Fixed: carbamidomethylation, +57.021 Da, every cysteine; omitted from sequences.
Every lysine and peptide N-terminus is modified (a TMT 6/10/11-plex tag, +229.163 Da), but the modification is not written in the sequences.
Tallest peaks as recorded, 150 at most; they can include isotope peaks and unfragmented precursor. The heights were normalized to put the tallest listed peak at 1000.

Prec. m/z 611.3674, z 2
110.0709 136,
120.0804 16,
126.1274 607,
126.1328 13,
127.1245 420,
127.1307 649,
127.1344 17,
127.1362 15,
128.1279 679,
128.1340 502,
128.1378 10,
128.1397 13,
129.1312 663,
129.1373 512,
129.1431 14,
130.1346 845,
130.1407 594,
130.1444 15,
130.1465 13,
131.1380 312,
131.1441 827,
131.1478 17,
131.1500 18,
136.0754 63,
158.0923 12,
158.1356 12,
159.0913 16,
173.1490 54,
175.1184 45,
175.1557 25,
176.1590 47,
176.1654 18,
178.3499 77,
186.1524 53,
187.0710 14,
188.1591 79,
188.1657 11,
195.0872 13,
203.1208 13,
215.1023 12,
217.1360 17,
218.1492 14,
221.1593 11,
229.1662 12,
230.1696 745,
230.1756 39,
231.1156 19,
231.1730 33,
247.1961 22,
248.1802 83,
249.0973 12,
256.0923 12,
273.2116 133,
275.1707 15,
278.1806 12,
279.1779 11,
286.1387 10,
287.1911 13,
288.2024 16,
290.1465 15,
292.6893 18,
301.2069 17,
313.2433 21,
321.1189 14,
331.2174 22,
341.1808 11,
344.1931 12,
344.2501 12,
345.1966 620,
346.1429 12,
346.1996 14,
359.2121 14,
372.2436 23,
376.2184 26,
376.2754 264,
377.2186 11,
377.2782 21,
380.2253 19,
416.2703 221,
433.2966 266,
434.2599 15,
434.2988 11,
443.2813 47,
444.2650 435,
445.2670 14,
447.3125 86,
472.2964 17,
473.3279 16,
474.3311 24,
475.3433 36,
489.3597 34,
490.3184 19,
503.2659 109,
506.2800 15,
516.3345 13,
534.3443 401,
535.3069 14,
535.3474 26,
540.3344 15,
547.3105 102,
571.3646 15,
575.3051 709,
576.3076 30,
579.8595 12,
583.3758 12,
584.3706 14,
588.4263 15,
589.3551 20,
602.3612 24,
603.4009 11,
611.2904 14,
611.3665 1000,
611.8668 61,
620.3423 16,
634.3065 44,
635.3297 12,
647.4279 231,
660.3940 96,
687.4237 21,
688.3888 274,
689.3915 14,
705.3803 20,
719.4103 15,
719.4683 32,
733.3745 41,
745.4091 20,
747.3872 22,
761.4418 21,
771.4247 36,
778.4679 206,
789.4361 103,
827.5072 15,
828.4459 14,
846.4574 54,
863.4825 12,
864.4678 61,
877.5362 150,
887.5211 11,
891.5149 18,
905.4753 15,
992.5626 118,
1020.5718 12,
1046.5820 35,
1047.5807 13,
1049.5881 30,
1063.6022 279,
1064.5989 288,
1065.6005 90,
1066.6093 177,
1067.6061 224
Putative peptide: DVMITGK (99%)
Elemental formula: C48[13C]8H98N10[15N]2O15S
Theoretical neutral mass: 1220.7204 Da
Bonds covered: 6 of 6
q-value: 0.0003
Annotation:
ion	m/z
y1	376.2754
y2	433.2966
y3	534.3443
y4	647.4279
y5	778.4679
y6	877.5362
b1	345.1966
b2	444.2650
b3	575.3051
b4	688.3888
b5	789.4361
b6	846.4574
y3-H2O	516.3345
y5-NH3	761.4418
b5-H2O	771.4247
b6-H2O	828.4459
a2	416.2703
a3	547.3105
a4	660.3940
prec-H2O^2	602.3612
prec^2	611.3665
int VM-CO	203.1208
int VM	231.1156
whole tag	230.1696
tag reporter	126.1274
tag reporter	126.1328
tag reporter	127.1245
tag reporter	127.1307
tag reporter	127.1344
tag reporter	127.1362
tag reporter	128.1279
tag reporter	128.1340
tag reporter	128.1378
tag reporter	128.1397
tag reporter	129.1312
tag reporter	129.1373
tag reporter	129.1431
tag reporter	130.1346
tag reporter	130.1407
tag reporter	130.1444
tag reporter	130.1465
tag reporter	131.1380
tag reporter	131.1441
tag reporter	131.1478
tag reporter	131.1500
whole tag 13C	231.1730
b1 13C	346.1996
y1 13C	377.2782
y2 13C	434.2988
b2 13C	445.2670
y3 13C	535.3474
b3 13C	576.3076
prec^2 13C	611.8668
b4 13C	689.3915

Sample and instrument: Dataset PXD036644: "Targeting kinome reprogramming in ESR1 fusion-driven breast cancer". Organisms in this study: Homo sapiens and Mus musculus. Conditions of this sample: material: patient-derived xenograft tumor; clinical group: ER-positive breast cancer; fraction: 04. Protein digestion was performed with trypsin. Mass spectrometer: LTQ Orbitrap. Fragmentation method: HCD.